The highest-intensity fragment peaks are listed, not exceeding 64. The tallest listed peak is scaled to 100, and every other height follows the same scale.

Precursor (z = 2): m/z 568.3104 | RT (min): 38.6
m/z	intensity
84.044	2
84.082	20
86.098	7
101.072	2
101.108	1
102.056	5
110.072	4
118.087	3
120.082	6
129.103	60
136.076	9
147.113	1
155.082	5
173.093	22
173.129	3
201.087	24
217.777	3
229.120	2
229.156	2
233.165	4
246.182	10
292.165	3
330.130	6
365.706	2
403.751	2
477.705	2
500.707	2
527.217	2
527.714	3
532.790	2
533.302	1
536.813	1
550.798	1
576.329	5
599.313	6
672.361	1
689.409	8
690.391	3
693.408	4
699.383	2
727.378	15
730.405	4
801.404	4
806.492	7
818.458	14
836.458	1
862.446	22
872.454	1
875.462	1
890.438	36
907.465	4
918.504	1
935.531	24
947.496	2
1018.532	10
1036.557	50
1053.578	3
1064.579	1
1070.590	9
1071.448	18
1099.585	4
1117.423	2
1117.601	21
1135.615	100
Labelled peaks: 118.087 [y1] | 246.182 [y2] | 693.408 [y5] | 806.492 [y6] | 403.751 [y6²⁺] | 935.531 [y7] | 1064.579 [y8] | 532.790 [y8²⁺] | 201.087 [b2] | 330.130 [b3] | 599.313 [b5] | 727.378 [b6] | 890.438 [b7] | 1018.532 [b8] | 229.156 [y2-NH3] | 918.504 [y7-NH3] | 173.093 [a2] | 699.383 [a6] | 862.446 [a7] | 1135.615 [parent] | 576.329 [int(RQYK)] | 84.044 [E-H2O immonium] | 84.082 [K-NH3 immonium] | 86.098 [L/I immonium] | 101.072 [Q immonium] | 101.108 [K immonium] | 102.056 [E immonium] | 136.076 [Y immonium]
Candidate sequences:
1. AEELRQYKV | 99%
Elemental formula: C50H82N14O16; Precursor mass error: +2.6 ppm; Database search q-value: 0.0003

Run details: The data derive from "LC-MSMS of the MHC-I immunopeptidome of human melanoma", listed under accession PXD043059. The sample comes from Homo sapiens. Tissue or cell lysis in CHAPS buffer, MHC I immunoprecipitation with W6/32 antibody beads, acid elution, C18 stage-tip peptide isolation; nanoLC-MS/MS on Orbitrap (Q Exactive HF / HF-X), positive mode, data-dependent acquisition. Recorded for this sample: extract: MHC class I immunoprecipitated peptides. There was no protease digestion in this experiment.